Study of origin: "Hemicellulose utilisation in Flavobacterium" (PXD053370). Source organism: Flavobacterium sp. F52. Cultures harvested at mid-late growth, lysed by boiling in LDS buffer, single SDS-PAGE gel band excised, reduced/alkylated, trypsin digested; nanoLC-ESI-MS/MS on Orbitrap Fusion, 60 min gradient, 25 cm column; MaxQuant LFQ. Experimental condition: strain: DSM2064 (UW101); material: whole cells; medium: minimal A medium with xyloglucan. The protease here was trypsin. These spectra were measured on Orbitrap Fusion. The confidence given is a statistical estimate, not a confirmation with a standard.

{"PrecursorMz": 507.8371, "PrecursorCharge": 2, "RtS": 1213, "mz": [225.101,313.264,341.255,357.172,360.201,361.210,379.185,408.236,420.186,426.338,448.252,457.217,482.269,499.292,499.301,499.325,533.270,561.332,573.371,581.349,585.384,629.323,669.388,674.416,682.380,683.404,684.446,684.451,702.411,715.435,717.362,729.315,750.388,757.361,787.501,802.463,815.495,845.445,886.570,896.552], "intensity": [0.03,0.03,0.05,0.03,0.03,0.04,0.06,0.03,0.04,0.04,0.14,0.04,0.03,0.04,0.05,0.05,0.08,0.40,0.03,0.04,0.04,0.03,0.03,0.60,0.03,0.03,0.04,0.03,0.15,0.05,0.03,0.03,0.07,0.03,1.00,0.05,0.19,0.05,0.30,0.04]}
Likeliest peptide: KVIIISSVR (0.99)
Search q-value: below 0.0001; Order not fixed by the main ion series: S6-R9
Peak identities: 787.501 = y7, 674.416 = y6, 561.332 = y5, 886.570 = y8, 448.252 = y4, 499.325 = precursor-NH3 2+, 341.255 = b3, 313.264 = a3